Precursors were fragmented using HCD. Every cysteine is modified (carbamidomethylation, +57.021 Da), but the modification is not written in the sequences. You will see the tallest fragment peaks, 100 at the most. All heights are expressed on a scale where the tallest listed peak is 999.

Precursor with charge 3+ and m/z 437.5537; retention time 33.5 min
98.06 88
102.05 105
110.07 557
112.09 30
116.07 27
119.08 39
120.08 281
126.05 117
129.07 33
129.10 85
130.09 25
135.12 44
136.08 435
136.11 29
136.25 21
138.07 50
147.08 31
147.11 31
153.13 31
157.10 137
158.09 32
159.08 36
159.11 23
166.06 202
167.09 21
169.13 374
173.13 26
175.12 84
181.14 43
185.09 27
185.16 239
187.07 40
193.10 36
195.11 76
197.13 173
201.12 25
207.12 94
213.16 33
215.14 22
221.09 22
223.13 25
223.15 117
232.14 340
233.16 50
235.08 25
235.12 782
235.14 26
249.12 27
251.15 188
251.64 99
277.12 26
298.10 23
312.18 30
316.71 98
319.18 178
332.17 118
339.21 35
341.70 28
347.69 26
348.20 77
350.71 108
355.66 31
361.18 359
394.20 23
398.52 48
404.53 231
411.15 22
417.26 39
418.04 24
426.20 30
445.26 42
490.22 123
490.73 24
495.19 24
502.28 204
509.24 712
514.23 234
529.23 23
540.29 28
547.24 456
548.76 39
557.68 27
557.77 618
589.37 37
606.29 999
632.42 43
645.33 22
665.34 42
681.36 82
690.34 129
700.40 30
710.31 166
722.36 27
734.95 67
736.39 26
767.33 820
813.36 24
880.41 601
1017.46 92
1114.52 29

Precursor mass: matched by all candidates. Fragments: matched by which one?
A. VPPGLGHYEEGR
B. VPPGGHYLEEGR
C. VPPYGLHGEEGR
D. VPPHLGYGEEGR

Option D. The counts of b and y ions that match are 10 for A, 10 for B, 11 for C and 14 for D.

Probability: 99%
Fragment assignments: 606.29 is y11^2 | 767.33 is y7 | 235.12 is internal-PH | 509.24 is y9^2 | 557.77 is y10^2 | 880.41 is y8 | 110.07 is imm(H) | 547.24 is y5 | 136.08 is imm(Y) | 169.13 is a2 | 361.18 is y3 | 232.14 is y2 | 404.53 is y11^3 | 502.28 is internal-PPHLG | 251.15 is internal-HL | 197.13 is b2 | 710.31 is y6 | 490.22 is y4 | 332.17 is internal-PPH | 223.15 is internal-HL-CO | 102.05 is imm(E) | 207.12 is internal-PH-CO | 175.12 is y1 | 348.20 is internal-PHL | 195.11 is internal-PP | 665.34 is internal-PPHLGY | 445.26 is internal-PPHL | 187.07 is internal-GE | 548.76 is y10-H2O^2 | 193.10 is internal-GY-CO | 159.08 is internal-GE-CO | 158.09 is y1-NH3 | 355.66 is y6^2 | 112.09 is imm(R-NH3) | 1114.52 is y10 | 529.23 is y5-H2O | 221.09 is internal-GY